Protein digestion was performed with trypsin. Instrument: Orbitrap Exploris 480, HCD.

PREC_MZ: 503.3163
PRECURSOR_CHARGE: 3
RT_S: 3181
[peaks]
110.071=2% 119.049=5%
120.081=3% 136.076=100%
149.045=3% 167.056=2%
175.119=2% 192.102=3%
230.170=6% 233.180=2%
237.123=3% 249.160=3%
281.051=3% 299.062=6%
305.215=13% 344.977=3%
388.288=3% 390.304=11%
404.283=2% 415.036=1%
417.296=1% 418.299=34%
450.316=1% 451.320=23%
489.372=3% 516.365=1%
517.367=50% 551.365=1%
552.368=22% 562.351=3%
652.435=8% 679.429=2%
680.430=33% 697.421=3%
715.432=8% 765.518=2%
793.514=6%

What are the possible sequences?
[+304.2071]-IVYLYTK[+304.2071] - confident

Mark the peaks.
Y immonium	136.076
intact tag	305.215
a1	390.304
b1	418.299
y1	451.320
a2	489.372
b2	517.367
y2	552.368
a3	652.435
b3	680.430
y3-H2O	697.421
y3	715.432
a4	765.518
b4	793.514

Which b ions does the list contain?
b1, b2, b3 and b4.

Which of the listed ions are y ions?
y1, y2 and y3.